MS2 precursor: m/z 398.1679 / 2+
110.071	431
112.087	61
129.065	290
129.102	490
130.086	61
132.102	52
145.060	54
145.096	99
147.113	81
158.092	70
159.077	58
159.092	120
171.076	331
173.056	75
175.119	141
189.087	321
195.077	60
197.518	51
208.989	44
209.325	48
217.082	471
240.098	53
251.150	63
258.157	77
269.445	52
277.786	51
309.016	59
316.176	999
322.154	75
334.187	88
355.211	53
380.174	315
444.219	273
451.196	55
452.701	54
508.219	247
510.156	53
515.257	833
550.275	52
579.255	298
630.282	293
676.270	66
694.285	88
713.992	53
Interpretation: TDAGEM(+15.99)R
Confidence in the match: 99%
Modified residues: oxidation on M6
Elemental formula: C29H50N10O14S
Calculated mass: 794.3229 Da
Precursor mass error: -2.0 ppm
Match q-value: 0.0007
Residues whose order the peaks leave open: none
Ion assignments: 112.09 imm(R-NH3); 158.09 y1-NH3+; 175.12 y1+; 189.09 a2+; 217.08 b2+; 258.16 y2-CH4SO+; 322.15 y2+; 444.22 y4-CH4SO+; 451.20 y3+; 508.22 y4+; 515.26 y5-CH4SO+; 579.26 y5+; 630.28 y6-CH4SO+; 676.27 y6-H2O+; 694.29 y6+

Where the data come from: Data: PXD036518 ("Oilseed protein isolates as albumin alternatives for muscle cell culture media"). Sample conditions: organism: Glycine max; material: soybean protein isolate; extract: alkaline extraction, acid precipitation, soluble at pH 7.2, ultrafiltration 3 kDa. enzyme=trypsin. Instrument used: Orbitrap Exploris 480. Fragmentation used: HCD.